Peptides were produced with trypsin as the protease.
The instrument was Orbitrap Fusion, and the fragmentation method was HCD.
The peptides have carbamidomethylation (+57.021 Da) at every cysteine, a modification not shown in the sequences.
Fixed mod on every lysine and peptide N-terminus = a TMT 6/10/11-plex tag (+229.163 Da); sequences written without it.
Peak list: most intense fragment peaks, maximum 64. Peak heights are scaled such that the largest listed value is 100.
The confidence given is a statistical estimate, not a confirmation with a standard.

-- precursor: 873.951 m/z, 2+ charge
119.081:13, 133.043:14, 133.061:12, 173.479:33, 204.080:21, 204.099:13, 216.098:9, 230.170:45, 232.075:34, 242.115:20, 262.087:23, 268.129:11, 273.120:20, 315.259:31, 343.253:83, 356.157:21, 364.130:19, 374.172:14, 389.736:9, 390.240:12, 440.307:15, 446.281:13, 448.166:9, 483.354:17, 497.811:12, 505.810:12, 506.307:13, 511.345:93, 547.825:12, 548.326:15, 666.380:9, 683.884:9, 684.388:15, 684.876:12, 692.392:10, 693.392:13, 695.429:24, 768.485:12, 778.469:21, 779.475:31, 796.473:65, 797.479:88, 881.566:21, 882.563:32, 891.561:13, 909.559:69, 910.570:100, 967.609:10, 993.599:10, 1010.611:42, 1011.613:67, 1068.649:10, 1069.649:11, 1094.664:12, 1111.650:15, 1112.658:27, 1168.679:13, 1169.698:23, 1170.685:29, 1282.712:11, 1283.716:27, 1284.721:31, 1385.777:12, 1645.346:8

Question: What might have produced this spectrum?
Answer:
1. LPAPSTITTGNTCAN (0.99)

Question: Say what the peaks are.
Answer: 133.043 C(cam) immonium | 133.061 y1+ | 204.099 y2+ | 230.170 tag ion | 273.120 TGN internal | 315.259 a1+ | 343.253 b1+ | 364.130 y3+ | 440.307 b2+ | 483.354 a3+ | 511.345 b3+ | 695.429 b5+ | 768.485 a6+ | 778.469 b6-H2O+ | 796.473 b6+ | 881.566 a7+ | 891.561 b7-H2O+ | 909.559 b7+ | 1010.611 b8+ | 1111.650 b9+ | 1168.679 b10+ | 1282.712 b11+

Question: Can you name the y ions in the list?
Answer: y1, y2 and y3.